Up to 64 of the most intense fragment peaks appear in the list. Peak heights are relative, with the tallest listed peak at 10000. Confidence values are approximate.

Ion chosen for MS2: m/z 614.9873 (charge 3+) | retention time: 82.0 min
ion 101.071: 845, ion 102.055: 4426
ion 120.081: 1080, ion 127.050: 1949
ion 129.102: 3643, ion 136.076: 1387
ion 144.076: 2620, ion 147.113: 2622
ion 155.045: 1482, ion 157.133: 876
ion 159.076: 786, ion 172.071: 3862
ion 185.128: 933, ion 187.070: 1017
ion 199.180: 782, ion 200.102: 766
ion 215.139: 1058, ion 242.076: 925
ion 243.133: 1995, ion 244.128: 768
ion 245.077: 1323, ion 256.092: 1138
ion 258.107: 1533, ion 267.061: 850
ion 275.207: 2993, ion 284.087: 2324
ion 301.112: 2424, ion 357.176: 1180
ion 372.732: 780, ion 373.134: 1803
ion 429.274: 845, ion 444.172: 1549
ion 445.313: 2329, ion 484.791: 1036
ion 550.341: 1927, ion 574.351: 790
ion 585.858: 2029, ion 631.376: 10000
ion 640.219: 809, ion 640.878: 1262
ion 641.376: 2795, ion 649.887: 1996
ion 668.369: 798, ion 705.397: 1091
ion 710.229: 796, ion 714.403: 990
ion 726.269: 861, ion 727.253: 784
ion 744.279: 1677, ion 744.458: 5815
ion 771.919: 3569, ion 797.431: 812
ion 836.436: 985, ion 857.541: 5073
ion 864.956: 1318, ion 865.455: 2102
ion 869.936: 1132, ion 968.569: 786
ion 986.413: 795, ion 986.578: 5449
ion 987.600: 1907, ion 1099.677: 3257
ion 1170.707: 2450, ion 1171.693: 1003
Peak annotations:
147.113: y(1) +K
275.207: y(2) +K
445.313: y(4) +AV
574.351: y(5) +E
631.376: y(6) +G
744.458: y(7) +L
372.732: y(7)^2
857.541: y(8) +L
429.274: y(8)^2
986.578: y(9) +E
1099.677: y(10) +L
550.341: y(10)^2
1170.707: y(11) +A
585.858: y(11)^2
649.887: y(12)^2 +Q
714.403: y(13)^2 +E
771.919: y(14)^2 +D
836.436: y(15)^2 +E
864.956: y(16)^2 +G
172.071: b(2) +NG
301.112: b(3) +E
744.279: b(7)
986.413: b(9) +LE
129.102: y(1)-H2O
968.569: y(9)-H2O
484.791: y(9)-H2O^2
640.878: y(12)-H2O^2
641.376: y(12)-NH3^2
705.397: y(13)-H2O^2
155.045: b(2)-NH3
284.087: b(3)-NH3
726.269: b(7)-H2O
727.253: b(7)-NH3
144.076: a(2)
157.133: int. AL-CO
159.076: int. GE-CO
185.128: int. AL
187.070: int. GE
200.102: int. QA
215.139: int. LE-CO
243.133: int. LE
245.077: int. ED
258.107: int. EQ
357.176: int. GEAV
373.134: int. DEQ
444.172: int. DEQA
101.071: immonium Q
102.055: immonium E
865.455: y(16)^2 13C
Potential peptides:
- NGEDEQALELLGEAVKK (almost certain)
Mods: none | Formula: C78H131N21O30 | Calculated monoisotopic mass: 1841.9371 Da | Precursor mass error: +1.6 ppm | Intensity explained: 87% | Bonds covered: 15 of 16 | Measured neutral mass: 1841.940 Da

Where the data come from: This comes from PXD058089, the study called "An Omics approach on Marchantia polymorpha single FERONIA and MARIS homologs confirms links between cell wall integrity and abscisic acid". Species sampled: Marchantia polymorpha. Sample details: run type: fraction series; material: thallus with rhizoids; pooled conditions: Tak-1, Tak-2, Mpfer-1, Mpmri-1; extract: strong cation exchange fractionation; fraction: SCX fraction 5. Digestion protease: trypsin. Setup: Q Exactive Plus, HCD.